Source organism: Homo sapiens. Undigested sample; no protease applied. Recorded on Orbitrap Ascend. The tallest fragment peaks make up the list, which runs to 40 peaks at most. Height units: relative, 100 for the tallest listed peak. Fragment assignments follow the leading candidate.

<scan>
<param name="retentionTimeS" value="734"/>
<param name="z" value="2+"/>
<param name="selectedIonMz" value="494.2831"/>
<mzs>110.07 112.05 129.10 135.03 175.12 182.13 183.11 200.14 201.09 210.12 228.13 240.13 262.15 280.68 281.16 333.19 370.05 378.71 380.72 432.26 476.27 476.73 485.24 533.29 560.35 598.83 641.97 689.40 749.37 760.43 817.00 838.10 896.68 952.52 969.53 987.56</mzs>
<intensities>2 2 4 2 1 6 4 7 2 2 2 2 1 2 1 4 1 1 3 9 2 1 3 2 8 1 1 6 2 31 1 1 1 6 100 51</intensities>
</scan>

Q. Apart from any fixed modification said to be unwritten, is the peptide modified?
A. No modification to report.

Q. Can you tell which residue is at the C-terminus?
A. R, that is, arginine.

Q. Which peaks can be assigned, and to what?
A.
175.12  y1 +R
262.15  y2 +S
333.19  y3 +A
432.26  y4 +V
560.35  y5 +K
280.68  y5^2
689.40  y6 +E
760.43  y7 +A
380.72  y7^2
228.13  b2 +QV
210.12  b2-H2O
281.16  b3-H2O
200.14  a2
987.56  precursor

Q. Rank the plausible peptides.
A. QVAEKVASR (secure)